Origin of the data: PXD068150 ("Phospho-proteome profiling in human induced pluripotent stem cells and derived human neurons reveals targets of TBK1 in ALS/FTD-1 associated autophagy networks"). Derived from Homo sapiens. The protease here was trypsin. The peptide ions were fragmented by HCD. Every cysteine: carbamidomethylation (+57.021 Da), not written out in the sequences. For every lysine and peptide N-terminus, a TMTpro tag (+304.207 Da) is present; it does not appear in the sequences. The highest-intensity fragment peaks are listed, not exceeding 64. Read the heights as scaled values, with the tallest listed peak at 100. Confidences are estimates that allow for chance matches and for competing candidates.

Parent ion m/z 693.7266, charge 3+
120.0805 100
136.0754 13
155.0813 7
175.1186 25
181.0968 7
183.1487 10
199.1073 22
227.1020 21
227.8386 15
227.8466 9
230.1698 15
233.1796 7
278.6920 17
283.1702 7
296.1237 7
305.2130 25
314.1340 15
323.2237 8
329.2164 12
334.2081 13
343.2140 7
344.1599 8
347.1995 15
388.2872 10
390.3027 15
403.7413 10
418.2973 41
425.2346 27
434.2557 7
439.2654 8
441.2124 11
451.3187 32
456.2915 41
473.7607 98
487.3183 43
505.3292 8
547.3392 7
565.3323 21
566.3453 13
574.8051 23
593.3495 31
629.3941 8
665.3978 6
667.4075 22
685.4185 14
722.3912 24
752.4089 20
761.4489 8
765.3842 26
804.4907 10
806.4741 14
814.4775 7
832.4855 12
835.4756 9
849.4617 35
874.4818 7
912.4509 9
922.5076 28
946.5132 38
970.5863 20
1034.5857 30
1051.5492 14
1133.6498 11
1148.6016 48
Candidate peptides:
1) IM(ox)QLLDVPPGEDK [0.99]
PTMs: oxidation on M2
Elemental formula: C80[13C]14H157N17[15N]4O28S
Calculated mass: 2078.1579 Da
Precursor error: +0.0 ppm
Intensity explained: 36%
Bond coverage: 9 of 12
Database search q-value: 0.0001
Protein: Phenylalanine--tRNA ligase beta subunit (FARSB, Q9NSD9)
Protein positions: 518-530
Observed mass: 2078.158 Da
Order not fixed by the main ion series: Q3-L4, L5-D6, G10-E11
Annotation:
305.2130 intact tag
390.3027 a1
418.2973 b1
425.2346 y5^2+
451.3187 y1
473.7607 y6^2+
565.3323 b2
566.3453 y2
629.3941 b3-CH4SO
665.3978 a3
752.4089 y4
806.4741 b4
849.4617 y5
946.5132 y6
970.5863 b6-CH4SO
1034.5857 b6
1133.6498 b7